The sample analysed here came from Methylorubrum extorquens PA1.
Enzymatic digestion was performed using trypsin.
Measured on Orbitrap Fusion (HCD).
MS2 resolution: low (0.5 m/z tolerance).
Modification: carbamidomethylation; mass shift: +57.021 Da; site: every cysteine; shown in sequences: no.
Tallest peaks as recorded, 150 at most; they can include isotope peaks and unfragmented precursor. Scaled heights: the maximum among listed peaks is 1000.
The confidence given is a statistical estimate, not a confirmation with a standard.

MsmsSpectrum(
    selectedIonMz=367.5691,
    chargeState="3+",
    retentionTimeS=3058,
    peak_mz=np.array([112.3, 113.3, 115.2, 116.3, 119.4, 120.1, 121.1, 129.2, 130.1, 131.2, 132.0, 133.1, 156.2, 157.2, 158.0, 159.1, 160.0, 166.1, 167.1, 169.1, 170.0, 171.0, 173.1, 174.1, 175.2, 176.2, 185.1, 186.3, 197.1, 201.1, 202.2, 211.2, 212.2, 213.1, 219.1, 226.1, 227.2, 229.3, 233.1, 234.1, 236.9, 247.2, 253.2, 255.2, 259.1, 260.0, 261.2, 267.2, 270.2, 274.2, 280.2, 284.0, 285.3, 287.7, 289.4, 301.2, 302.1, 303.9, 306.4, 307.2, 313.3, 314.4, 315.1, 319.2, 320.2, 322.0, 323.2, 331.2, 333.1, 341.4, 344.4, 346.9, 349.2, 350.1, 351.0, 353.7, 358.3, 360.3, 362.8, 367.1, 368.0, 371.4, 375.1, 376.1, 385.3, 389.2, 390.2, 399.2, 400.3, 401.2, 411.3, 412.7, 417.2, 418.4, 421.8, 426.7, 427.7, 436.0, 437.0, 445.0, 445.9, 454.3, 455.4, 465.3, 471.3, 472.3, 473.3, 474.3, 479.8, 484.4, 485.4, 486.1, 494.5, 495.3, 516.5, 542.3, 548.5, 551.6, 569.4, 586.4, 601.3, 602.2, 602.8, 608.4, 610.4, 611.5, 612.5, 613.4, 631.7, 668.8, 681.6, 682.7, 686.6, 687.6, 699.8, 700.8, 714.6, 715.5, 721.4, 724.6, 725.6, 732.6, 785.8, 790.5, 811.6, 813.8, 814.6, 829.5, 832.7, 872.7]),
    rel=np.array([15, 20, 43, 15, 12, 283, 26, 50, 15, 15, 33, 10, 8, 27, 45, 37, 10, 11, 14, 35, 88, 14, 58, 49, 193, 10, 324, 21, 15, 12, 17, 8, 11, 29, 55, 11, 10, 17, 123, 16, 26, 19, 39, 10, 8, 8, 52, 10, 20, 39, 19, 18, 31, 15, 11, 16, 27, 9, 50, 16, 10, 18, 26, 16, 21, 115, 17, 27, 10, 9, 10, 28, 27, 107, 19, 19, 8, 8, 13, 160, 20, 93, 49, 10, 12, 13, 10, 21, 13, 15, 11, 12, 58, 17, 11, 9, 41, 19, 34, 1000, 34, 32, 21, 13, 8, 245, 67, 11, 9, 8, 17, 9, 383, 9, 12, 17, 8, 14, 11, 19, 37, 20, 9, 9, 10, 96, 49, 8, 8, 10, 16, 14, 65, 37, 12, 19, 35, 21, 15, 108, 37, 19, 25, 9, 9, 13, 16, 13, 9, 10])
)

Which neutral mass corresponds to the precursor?
The calculation (m/z − 1.00728) × 3 returns 1099.685 Da.

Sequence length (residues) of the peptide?
Length: 9 residues.

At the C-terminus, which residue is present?
The residue is arginine (R).

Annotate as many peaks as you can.
y1+ +R at 175.2, y3+ +SL at 375.1, y4+ +P at 472.3, y6++ +LR at 371.4, y7++ +F at 445.0, y8++ +V at 494.5, b2+ +LV at 213.1, y1-H2O+ at 157.2, a2+ at 185.1, b5-H2O+ or y5-NH3+ at 611.5, Imm-F at 120.1, y3+ iso1 at 376.1

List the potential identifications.
  LVFLRPSLR, 99%

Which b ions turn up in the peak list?
b2.

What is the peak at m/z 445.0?
It is y7++ at m/z 445.0: the last 7 residues (FLRPSLR), charge 2+.